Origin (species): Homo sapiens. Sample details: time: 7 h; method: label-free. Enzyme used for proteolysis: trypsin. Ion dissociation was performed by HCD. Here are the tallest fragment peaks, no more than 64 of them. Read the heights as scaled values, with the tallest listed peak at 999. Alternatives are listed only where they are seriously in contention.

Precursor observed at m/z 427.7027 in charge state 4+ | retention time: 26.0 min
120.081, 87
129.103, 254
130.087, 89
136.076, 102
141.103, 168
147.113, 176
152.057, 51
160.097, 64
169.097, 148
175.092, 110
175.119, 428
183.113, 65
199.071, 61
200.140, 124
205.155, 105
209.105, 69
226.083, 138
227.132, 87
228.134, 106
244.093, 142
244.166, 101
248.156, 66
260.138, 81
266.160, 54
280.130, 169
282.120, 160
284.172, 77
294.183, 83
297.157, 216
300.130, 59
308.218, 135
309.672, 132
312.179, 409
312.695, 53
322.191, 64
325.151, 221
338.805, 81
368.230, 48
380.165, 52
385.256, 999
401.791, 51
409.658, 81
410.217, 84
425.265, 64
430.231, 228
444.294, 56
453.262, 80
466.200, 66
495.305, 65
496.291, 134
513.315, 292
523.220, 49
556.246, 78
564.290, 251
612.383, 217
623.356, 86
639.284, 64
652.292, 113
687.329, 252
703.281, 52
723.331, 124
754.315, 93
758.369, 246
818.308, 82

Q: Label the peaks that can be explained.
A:
m/z 175.119: y1
m/z 312.179: y2
m/z 556.246: y4
m/z 703.281: y5
m/z 818.308: y6
m/z 409.658: y6^2
m/z 466.200: y7^2
m/z 523.220: y8^2
m/z 322.191: b3
m/z 564.290: b6
m/z 639.284: y5-CH4SO
m/z 754.315: y6-CH4SO

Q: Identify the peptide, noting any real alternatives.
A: LAHGGQVNLDM[+15.9949]EDHR (prob. 99%)

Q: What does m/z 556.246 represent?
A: The peak at m/z 556.246 is assigned to y4, which represents the last 4 residues (EDHR), charge 1+.